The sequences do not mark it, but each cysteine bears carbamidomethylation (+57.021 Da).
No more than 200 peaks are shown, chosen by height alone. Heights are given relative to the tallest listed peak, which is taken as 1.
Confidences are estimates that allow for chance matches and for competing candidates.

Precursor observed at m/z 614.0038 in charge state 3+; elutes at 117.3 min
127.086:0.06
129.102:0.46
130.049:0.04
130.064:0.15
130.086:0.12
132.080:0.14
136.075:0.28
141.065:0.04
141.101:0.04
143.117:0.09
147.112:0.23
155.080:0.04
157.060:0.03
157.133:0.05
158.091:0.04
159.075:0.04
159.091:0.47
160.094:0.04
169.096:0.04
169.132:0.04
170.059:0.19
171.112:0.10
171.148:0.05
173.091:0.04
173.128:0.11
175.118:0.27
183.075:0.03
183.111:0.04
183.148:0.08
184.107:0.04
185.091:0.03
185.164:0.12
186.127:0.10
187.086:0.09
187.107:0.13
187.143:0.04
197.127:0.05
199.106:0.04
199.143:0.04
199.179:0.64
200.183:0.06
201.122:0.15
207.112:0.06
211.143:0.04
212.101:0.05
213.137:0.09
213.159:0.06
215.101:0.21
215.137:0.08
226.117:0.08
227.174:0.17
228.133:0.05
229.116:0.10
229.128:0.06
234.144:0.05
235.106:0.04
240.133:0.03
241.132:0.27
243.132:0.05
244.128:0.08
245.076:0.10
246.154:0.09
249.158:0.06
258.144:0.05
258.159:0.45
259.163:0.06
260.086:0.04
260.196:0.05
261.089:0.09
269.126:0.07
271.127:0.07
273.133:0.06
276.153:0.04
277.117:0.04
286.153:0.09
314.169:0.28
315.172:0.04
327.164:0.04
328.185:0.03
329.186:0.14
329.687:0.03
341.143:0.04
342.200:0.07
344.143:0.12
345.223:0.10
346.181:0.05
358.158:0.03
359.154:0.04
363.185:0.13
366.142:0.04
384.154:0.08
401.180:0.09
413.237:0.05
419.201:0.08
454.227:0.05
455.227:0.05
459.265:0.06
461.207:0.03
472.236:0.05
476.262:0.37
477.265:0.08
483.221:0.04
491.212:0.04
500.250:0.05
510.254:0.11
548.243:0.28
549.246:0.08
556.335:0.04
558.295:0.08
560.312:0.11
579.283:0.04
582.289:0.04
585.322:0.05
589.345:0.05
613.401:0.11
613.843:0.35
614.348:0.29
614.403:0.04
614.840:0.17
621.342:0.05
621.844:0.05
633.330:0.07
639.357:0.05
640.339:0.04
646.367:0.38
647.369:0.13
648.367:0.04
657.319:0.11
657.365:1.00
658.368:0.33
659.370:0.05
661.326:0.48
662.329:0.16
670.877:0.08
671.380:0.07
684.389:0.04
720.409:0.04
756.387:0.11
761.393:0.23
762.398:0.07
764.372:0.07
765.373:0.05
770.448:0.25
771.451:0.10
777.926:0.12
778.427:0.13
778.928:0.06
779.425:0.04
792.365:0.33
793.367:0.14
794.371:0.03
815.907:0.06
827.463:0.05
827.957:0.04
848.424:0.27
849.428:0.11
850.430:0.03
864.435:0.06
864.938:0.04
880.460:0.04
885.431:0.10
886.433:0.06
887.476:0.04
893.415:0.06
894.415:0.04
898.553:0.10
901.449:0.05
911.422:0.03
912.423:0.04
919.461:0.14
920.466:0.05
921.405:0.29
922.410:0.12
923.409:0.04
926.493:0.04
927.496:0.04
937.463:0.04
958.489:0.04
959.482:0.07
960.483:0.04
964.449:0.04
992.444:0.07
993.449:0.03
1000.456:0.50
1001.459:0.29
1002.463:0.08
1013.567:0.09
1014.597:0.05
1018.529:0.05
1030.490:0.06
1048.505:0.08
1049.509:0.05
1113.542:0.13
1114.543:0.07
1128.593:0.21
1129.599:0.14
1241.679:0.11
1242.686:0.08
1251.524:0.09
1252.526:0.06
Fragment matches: 175.12 -> y1 +R | 346.18 -> y3 +NG | 459.27 -> y4 +I | 560.31 -> y5 +T | 657.37 -> y6 +P | 329.19 -> y6^2 | 770.45 -> y7 +L | 1013.57 -> y9 +DK | 1128.59 -> y10 +D | 1241.68 -> y11 +I | 621.34 -> y11^2 | 670.88 -> y12^2 +V | 720.41 -> y13^2 +V | 777.93 -> y14^2 +D | 827.46 -> y15^2 +V | 286.15 -> b2 +WV | 401.18 -> b3 +D | 500.25 -> b4 +V | 158.09 -> y1-NH3 | 639.36 -> y6-H2O | 640.34 -> y6-NH3 | 258.16 -> a2 | 314.17 -> int. VDV | 328.19 -> int. VID | 344.14 -> int. IDD | 359.15 -> int. DDK | 413.24 -> int. VDVV | 472.24 -> int. IDDK | 159.09 -> W immonium | 160.09 -> W immonium iso1 | 259.16 -> a2 iso1 | 315.17 -> int. VDV iso1 | 329.69 -> y6^2 iso1 | 621.84 -> y11^2 iso1 | 658.37 -> y6 iso1 | 659.37 -> y6 iso2 | 671.38 -> y12^2 iso1 | 771.45 -> y7 iso1 | 778.43 -> y14^2 iso1 | 778.93 -> y14^2 iso2 | 779.43 -> y14^2 iso3 | 827.96 -> y15^2 iso1 | 1129.60 -> y10 iso1 | 1242.69 -> y11 iso1
Shortlist: {"WVDVVIDDKLPTINGR": "99%"}
PTMs: none
Elemental formula: C83H134N22O25
Intensity explained: 27%
Bonds covered: 13 of 15
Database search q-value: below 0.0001
Neutral mass: 1838.990 Da
Order not shown by the fragments: D8-K9, N14-G15
Probably co-isolated: RFDEIMEASDGIMVAR, 3+, precursor 613.96. Ions: 246.15 -> y2 | 345.22 -> y3 | 419.20 -> b3 | 476.26 -> y4 | 548.24 -> b4 | 589.35 -> y5 | 646.37 -> y6 | 661.33 -> b5 | 761.39 -> y7 | 792.37 -> b6 | 848.42 -> y8 | 919.46 -> y9 | 921.41 -> b7 | 992.44 -> b8 | 1048.51 -> y10 | 1251.52 -> b11

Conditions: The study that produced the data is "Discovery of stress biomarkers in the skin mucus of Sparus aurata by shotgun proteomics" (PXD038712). Sample organism: Sparus aurata. Sample details: material: skin mucus; treatment: hypoxia. The protease used was trypsin. What were the spectra measured on? Q Exactive.